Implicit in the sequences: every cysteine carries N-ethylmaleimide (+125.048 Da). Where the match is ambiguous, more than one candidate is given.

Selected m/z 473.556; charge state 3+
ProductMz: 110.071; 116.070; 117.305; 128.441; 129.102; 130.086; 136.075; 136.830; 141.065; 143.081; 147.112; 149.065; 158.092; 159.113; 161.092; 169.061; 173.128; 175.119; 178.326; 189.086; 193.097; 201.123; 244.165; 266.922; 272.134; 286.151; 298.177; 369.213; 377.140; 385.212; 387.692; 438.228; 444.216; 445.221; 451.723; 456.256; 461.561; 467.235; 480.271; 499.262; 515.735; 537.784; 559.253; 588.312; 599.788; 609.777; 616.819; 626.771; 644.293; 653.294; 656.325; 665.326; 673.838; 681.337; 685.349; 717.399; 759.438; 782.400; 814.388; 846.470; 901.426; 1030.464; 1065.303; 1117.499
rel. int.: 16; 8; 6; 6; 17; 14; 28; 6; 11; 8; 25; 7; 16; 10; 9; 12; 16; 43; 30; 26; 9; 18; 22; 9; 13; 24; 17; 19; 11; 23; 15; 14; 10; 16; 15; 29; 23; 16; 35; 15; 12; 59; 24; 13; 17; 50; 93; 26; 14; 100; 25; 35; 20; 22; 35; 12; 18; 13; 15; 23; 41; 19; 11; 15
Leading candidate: ISTSESEWSQHK
Posterior probability: 99%
Modified residues: none
Monoisotopic mass: 1417.6474 Da
Intensity explained: 32%
Backbone bonds with an ion: 9 of 11
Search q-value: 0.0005
Stretches of unproven order: S9-H11
Explained peaks: 110.071 (H immonium) | 129.102 (y(1)-H2O) | 130.086 (y(1)-NH3) | 147.112 (y(1)) | 173.128 (a(2)) | 201.123 (b(2)) | 499.262 (y(4)) | 515.735 (y(8)++) | 559.253 (y(9)++) | 609.777 (y(10)++) | 644.293 (y(11)-H2O++) | 653.294 (y(11)++) | 685.349 (y(5)) | 814.388 (y(6)) | 901.426 (y(7)) | 1030.464 (y(8)) | 1117.499 (y(9))

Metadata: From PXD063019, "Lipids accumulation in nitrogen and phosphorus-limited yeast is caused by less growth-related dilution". The study's record names Yarrowia lipolytica and Rhodotorula toruloides. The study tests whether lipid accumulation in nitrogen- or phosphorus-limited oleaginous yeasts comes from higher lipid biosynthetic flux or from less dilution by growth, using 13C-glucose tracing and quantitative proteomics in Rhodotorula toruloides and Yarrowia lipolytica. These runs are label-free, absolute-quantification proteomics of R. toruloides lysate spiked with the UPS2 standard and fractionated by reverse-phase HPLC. The sample: strain: IFO0880; material: cells; method: label-free data-dependent acquisition, Orbitrap Fusion Lumos. Digestion was done with trypsin. The method of fragmentation was HCD.